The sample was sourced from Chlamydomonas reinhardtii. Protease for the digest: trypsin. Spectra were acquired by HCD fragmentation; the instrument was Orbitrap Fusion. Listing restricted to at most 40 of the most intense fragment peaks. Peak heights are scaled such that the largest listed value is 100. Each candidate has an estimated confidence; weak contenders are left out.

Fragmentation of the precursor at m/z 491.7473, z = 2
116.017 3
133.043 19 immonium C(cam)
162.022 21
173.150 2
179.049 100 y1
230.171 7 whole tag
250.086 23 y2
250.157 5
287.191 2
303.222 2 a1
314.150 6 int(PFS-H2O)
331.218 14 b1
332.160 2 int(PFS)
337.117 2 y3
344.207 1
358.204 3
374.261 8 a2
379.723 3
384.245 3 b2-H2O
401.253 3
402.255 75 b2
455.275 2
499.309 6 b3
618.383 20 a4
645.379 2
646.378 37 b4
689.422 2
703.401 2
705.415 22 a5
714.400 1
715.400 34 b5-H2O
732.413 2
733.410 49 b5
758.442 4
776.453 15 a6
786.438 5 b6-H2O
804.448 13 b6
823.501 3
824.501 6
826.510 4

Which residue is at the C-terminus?
Cysteine, symbol C.

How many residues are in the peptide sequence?
7 amino acid residues.

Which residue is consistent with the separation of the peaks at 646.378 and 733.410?
A residue mass of 87.032, that of serine (S), matches the observed gap of 87.032.

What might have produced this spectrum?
{"(+229.16)-TAPFSAC(+57.02)": "near certain"}

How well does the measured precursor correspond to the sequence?
The error is +0.8 ppm, given a calculated m/z of 491.7469.

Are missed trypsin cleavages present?
No site was missed.